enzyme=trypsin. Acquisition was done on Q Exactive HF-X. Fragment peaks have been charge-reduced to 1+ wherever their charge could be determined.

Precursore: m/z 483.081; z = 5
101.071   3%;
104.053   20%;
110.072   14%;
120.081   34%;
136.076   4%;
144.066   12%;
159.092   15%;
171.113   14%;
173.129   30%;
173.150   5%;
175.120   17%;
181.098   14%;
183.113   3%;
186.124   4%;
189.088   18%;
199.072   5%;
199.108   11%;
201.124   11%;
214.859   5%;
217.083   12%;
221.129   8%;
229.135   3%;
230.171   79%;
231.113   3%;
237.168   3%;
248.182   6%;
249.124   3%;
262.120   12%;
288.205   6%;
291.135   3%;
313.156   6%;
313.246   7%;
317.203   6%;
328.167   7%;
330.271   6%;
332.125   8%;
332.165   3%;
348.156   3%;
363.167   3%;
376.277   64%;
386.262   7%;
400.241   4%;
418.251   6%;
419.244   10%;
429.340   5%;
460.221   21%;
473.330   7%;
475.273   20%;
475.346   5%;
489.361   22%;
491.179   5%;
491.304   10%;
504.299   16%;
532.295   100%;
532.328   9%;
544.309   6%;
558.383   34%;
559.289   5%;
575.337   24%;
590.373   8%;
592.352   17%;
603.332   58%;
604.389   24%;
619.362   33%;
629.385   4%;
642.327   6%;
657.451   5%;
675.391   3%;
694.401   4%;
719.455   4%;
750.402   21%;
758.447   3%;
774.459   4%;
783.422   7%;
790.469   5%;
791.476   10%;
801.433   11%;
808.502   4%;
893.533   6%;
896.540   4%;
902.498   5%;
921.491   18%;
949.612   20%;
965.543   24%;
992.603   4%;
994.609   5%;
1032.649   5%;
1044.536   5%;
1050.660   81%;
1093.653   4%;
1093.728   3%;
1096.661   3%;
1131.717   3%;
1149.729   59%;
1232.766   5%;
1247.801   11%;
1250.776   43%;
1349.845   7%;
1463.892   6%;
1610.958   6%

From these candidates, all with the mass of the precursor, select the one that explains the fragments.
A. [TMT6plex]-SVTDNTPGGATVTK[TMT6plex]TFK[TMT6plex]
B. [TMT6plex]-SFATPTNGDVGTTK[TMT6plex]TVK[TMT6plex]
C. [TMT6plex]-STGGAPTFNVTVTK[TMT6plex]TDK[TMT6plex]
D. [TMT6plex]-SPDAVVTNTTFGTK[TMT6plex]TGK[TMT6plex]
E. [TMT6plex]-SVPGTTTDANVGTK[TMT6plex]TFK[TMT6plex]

The answer is C. For the b and y ions, the match counts are 2 for A, 4 for B, 16 for C, 2 for D and 2 for E.

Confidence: 99%
Assignments: 376.277 y1+, 491.304 y2+, 592.352 y3+, 949.612 y4+, 1050.660 y5+, 1149.729 y6+, 1250.776 y7+, 1349.845 y8+, 1463.892 y9+, 1610.958 y10+, 317.203 b1+, 418.251 b2+, 475.273 b3+, 532.295 b4+, 603.332 b5+, 801.433 b7+, 1032.649 y5-H2O+, 1131.717 y6-H2O+, 1232.766 y7-H2O+, 400.241 b2-H2O+, 783.422 b7-H2O+, 1044.536 b9-H2O+, 504.299 a4+, 575.337 a5+, 171.113 int PT-CO, 173.129 int VT-CO, 181.098 int PT-H2O, 183.113 int VT-H2O, 189.088 int TD-CO, 199.072 int TD-H2O, 199.108 int PT, 201.124 int VT, 217.083 int TD, 221.129 int TF-CO, 231.113 int TF-H2O, 249.124 int TF, 262.120 int FN, 363.167 int TFN, 460.221 int PTFN, 558.383 int VTK[TMT6plex], 559.289 int PTFNV, 675.391 int TK[TMT6plex]TD, 120.081 F immonium, 230.171 tag ion